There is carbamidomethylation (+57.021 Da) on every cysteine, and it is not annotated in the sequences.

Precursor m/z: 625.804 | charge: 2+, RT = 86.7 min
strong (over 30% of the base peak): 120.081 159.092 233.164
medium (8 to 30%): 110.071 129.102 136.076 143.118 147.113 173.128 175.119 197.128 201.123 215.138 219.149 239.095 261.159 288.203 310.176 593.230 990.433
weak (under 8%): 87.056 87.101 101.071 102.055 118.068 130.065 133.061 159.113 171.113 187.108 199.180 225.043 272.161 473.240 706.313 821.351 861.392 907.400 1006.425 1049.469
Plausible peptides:
1. FLEDVSSYYK: near certain, 98%
Modifications: none | Monoisotopic mass: 1249.5867 Da | Intensity explained: 49% | Bonds covered: 5 of 9
Peaks accounted for:
* 147.113 = y1
* 310.176 = y2
* 473.240 = y3
* 861.392 = y7
* 990.433 = y8
* 261.159 = b2
* 129.102 = y1-H2O
* 233.164 = a2
* 159.113 = internal VS-CO
* 187.108 = internal VS
* 102.055 = immonium E
* 120.081 = immonium F
* 136.076 = immonium Y

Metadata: The sample was taken from Glycine max. The sample: material: leaf; setting: growth chamber, vermiculite; time: 28 days after planting. Enzyme used for proteolysis: trypsin. Run on Q Exactive HF.